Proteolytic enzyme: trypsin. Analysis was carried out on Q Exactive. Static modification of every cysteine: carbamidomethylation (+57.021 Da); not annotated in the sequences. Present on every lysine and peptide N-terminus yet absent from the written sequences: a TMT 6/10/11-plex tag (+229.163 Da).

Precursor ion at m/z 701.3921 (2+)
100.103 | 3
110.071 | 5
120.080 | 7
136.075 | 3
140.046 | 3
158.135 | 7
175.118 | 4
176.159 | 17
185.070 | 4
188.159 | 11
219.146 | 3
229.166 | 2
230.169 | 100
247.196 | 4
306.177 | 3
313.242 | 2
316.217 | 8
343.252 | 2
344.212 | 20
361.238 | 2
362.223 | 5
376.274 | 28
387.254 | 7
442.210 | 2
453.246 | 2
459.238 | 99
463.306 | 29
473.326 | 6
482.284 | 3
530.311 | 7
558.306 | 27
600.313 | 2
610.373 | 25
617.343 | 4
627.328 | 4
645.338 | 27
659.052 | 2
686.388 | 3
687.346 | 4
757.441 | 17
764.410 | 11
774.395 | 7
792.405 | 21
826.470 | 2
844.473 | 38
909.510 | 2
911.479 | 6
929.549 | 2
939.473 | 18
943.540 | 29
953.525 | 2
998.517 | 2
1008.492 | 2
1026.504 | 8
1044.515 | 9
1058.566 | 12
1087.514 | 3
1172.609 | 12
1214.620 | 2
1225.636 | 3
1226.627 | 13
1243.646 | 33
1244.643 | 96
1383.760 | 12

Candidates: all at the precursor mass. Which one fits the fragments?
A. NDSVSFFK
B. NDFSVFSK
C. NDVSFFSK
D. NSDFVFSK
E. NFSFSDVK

C.

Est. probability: 99%
Annotation:
120.080,F immonium
230.169,cleaved tag
316.217,a1
344.212,b1
376.274,y1
442.210,b2-NH3
459.238,b2
463.306,y2
530.311,a3
558.306,b3
610.373,y3
617.343,a4
627.328,b4-H2O
645.338,b4
757.441,y4
764.410,a5
774.395,b5-H2O
792.405,b5
826.470,y5-H2O
844.473,y5
911.479,a6
939.473,b6
943.540,y6
1008.492,b7-H2O
1026.504,b7
1058.566,y7